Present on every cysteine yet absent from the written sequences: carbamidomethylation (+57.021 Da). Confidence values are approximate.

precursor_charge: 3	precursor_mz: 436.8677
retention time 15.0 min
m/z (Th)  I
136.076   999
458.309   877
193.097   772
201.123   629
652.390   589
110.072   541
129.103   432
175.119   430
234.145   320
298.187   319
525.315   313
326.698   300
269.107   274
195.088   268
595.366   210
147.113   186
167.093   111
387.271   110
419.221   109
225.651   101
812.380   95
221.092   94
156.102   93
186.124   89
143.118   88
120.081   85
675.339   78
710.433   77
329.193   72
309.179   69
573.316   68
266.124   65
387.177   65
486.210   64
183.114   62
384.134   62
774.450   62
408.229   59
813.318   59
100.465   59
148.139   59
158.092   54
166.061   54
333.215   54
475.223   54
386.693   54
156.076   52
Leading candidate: DIMHDSNYVSK (0.99)
PTMs: none
Error: -0.3 ppm
Backbone bonds with an ion: 6 of 10
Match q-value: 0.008
Species: Mus musculus
Order not fixed by the main ion series: D1-M3, D5-N7
Fragment annotation:
110.072 → H immonium
129.103 → y1-H2O
136.076 → Y immonium
147.113 → y1
201.123 → a2
234.145 → y2
333.215 → y3
384.134 → int(MHD)
475.223 → y8 2+
812.380 → y7
813.318 → b7

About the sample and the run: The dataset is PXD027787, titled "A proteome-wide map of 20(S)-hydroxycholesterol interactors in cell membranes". Taxonomy: Mus musculus. Proteins were cut into peptides with trypsin. Fragmentation mode: HCD.